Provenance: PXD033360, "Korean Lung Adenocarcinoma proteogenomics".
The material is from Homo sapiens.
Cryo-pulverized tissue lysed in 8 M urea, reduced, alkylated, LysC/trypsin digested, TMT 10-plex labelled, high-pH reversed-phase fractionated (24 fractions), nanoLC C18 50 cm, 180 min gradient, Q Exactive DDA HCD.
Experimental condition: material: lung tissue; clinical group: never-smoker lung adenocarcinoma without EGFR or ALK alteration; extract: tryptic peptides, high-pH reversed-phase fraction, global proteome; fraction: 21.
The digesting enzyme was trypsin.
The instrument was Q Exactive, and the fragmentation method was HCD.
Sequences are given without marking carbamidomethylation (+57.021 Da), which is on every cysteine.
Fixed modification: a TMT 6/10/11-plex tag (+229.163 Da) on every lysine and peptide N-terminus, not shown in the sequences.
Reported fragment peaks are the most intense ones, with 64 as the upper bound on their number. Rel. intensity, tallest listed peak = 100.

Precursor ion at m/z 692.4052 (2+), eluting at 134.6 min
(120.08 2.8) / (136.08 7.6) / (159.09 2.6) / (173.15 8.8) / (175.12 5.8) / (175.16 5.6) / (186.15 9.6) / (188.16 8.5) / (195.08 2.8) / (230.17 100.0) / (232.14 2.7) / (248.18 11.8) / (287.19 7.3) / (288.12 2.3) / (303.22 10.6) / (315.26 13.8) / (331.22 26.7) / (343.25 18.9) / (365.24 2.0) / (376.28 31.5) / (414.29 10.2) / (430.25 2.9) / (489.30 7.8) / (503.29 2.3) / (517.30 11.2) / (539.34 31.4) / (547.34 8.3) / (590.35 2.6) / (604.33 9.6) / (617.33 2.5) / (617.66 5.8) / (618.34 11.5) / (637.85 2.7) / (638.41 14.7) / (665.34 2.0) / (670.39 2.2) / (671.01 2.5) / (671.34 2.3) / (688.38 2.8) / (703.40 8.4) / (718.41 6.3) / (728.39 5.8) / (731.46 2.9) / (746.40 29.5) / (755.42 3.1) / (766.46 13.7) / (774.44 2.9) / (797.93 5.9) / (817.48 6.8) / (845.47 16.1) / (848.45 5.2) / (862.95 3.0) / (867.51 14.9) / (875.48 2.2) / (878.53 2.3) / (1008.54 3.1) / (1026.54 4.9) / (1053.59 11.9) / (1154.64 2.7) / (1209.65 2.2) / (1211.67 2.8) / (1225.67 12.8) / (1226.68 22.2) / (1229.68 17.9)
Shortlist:
  TWTQVYK	firm, 99%
PTMs: only the fixed ones | Theoretical neutral mass: 1382.7964 Da | Error: -0.4 ppm | Intensity explained: 58% | Organism: Homo sapiens | Observed mass: 1382.796 Da
Peak assignments:
(120.08 2.8) <?> / (136.08 7.6) <immonium Y> / (159.09 2.6) <immonium W> / (173.15 8.8) <?> / (175.12 5.8) <?> / (175.16 5.6) <?> / (186.15 9.6) <?> / (188.16 8.5) <?> / (195.08 2.8) <?> / (230.17 100.0) <whole tag> / (232.14 2.7) <?> / (248.18 11.8) <?> / (287.19 7.3) <?> / (288.12 2.3) <?> / (303.22 10.6) <a1> / (315.26 13.8) <?> / (331.22 26.7) <b1> / (343.25 18.9) <?> / (365.24 2.0) <?> / (376.28 31.5) <y1> / (414.29 10.2) <?> / (430.25 2.9) <?> / (489.30 7.8) <a2> / (503.29 2.3) <?> / (517.30 11.2) <b2> / (539.34 31.4) <y2> / (547.34 8.3) <?> / (590.35 2.6) <a3> / (604.33 9.6) <?> / (617.33 2.5) <?> / (617.66 5.8) <?> / (618.34 11.5) <b3> / (637.85 2.7) <?> / (638.41 14.7) <y3> / (665.34 2.0) <?> / (670.39 2.2) <?> / (671.01 2.5) <?> / (671.34 2.3) <?> / (688.38 2.8) <?> / (703.40 8.4) <?> / (718.41 6.3) <a4> / (728.39 5.8) <b4-H2O> / (731.46 2.9) <?> / (746.40 29.5) <b4> / (755.42 3.1) <?> / (766.46 13.7) <y4> / (774.44 2.9) <?> / (797.93 5.9) <?> / (817.48 6.8) <a5> / (845.47 16.1) <b5> / (848.45 5.2) <?> / (862.95 3.0) <?> / (867.51 14.9) <y5> / (875.48 2.2) <?> / (878.53 2.3) <?> / (1008.54 3.1) <b6> / (1026.54 4.9) <?> / (1053.59 11.9) <y6> / (1154.64 2.7) <?> / (1209.65 2.2) <?> / (1211.67 2.8) <?> / (1225.67 12.8) <?> / (1226.68 22.2) <?> / (1229.68 17.9) <?>